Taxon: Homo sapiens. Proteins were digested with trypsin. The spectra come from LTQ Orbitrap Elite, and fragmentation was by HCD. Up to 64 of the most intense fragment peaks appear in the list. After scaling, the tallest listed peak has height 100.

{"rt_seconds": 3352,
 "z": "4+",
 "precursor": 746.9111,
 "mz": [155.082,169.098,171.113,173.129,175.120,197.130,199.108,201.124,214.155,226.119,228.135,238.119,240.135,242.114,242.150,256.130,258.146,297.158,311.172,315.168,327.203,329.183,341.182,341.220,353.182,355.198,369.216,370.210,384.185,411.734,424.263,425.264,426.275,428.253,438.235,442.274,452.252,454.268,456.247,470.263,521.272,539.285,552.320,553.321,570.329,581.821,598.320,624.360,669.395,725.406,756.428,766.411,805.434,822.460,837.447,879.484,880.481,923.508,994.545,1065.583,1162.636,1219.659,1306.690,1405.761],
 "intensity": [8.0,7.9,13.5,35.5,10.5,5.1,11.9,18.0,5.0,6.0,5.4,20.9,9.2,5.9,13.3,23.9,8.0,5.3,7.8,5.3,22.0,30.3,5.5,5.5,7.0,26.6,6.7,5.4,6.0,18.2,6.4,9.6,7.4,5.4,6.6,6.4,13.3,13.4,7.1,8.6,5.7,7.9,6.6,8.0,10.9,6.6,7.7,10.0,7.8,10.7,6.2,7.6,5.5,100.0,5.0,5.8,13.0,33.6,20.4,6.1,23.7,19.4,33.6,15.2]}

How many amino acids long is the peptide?
It has 31 residues.

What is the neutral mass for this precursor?
Applying (m/z − 1.00728) × 4 yields 2983.615 Da.

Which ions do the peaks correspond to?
{"155.08": "internal-PG", "169.10": "internal-PA", "171.11": "internal-LG", "173.13": "a2", "175.12": "y1", "199.11": "internal-TP", "201.12": "b2", "214.16": "internal-LQ-CO", "226.12": "internal-GPA", "228.14": "internal-GAV", "238.12": "internal-PGT-H2O", "240.14": "internal-PAA", "242.11": "internal-SPG", "242.15": "internal-LQ", "256.13": "internal-PGT", "258.15": "internal-AVS", "297.16": "internal-GPAA", "311.17": "b3-H2O", "315.17": "internal-GAVS", "329.18": "b3", "341.18": "internal-VSPG", "341.22": "internal-LGAV", "355.20": "internal-AVSP", "369.22": "internal-PGTL", "370.21": "internal-QLGA", "411.73": "y7²⁺", "425.26": "y3", "438.24": "internal-PAATP", "454.27": "internal-PTGVV", "470.26": "internal-PGTLT", "539.29": "internal-PAATPT", "552.32": "b6-H2O", "553.32": "y4", "570.33": "b6", "581.82": "y11²⁺", "624.36": "y5", "669.40": "b7", "725.41": "y6", "756.43": "b8", "805.43": "y7-NH3", "822.46": "y7", "880.48": "y18²⁺", "923.51": "y8", "994.55": "y9", "1065.58": "y10", "1162.64": "y11", "1219.66": "y12", "1306.69": "y13", "1405.76": "y14"}

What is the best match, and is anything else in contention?
SLQLGAVSPGTLTPTGVVSGPAATPTAQHLR
Chance of being right: 99%

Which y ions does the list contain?
y1, y3, y4, y5, y6, y7, y8, y9, y10, y11, y12, y13, y14 and y18.

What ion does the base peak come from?
m/z 822.460, ion y7, the last 7 residues (PTAQHLR), charge 1+.

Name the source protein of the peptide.
Transcriptional coactivator YAP1 (YAP1, P46937), residues 131 to 161.

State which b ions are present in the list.
b2, b3, b6, b7 and b8.